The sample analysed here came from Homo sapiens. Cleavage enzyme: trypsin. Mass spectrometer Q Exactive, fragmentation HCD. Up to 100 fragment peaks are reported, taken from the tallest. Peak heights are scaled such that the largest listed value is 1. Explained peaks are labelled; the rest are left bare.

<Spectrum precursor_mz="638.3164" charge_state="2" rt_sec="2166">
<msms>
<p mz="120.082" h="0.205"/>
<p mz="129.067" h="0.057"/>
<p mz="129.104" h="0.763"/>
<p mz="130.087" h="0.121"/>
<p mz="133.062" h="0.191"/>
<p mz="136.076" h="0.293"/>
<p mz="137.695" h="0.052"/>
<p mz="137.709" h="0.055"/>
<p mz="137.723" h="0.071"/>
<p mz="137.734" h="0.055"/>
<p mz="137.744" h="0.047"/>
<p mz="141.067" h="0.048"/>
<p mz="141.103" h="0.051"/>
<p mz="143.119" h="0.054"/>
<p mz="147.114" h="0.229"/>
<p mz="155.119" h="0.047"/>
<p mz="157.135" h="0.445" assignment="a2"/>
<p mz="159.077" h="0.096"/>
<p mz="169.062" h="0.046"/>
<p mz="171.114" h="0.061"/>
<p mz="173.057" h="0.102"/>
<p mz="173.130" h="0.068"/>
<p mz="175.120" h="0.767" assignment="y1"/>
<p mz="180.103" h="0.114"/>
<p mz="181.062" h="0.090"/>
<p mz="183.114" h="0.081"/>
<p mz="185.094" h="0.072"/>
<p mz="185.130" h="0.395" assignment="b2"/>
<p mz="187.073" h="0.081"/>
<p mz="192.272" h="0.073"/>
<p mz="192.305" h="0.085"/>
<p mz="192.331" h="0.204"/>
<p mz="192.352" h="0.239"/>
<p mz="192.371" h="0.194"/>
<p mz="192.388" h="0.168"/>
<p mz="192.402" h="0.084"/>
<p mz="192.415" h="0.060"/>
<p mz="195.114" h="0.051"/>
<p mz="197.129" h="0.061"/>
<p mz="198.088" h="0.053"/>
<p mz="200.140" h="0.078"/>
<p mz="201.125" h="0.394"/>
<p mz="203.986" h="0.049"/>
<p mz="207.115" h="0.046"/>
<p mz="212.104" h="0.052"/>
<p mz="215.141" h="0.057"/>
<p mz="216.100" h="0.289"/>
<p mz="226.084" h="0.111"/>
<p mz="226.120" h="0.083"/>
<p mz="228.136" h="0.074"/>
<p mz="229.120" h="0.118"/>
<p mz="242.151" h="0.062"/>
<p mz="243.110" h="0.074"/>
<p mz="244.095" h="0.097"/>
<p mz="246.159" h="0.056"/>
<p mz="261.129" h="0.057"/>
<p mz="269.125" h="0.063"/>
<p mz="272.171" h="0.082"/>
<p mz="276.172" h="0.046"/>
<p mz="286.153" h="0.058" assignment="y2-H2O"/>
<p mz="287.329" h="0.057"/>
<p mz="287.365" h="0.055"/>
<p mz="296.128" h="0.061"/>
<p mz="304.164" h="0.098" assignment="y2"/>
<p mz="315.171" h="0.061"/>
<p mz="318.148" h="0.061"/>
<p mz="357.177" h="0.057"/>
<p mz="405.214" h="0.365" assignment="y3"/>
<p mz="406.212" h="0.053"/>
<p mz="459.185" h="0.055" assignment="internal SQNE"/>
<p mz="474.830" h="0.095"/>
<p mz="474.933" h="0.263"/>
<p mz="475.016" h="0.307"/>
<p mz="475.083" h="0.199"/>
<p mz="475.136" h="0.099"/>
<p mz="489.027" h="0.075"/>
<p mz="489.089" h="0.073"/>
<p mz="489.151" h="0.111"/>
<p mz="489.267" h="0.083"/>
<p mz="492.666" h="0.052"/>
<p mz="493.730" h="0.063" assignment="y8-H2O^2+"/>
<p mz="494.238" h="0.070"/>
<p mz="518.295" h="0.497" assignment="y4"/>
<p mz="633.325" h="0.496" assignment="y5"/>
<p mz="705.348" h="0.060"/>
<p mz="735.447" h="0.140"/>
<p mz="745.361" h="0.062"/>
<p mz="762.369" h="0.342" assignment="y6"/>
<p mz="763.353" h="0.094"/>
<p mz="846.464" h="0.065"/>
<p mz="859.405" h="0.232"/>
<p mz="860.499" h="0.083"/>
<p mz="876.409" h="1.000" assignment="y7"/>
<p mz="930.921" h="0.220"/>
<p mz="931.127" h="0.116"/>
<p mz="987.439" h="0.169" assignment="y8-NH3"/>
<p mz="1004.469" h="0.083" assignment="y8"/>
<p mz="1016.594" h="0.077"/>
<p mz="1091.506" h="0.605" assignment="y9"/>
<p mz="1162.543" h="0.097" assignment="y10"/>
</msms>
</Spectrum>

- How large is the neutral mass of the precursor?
  Mass (neutral) 1274.618 Da, computed as (m/z − 1.00728) × 2.

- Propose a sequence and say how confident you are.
  LASQNEDLTER
Confidence: high

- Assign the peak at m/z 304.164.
  The identity of the m/z 304.164 peak is y2: the last 2 residues (ER), charge 1+.

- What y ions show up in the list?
  y1, y2, y3, y4, y5, y6, y7, y8, y9 and y10.

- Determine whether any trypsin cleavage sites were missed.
  Missed sites: 0.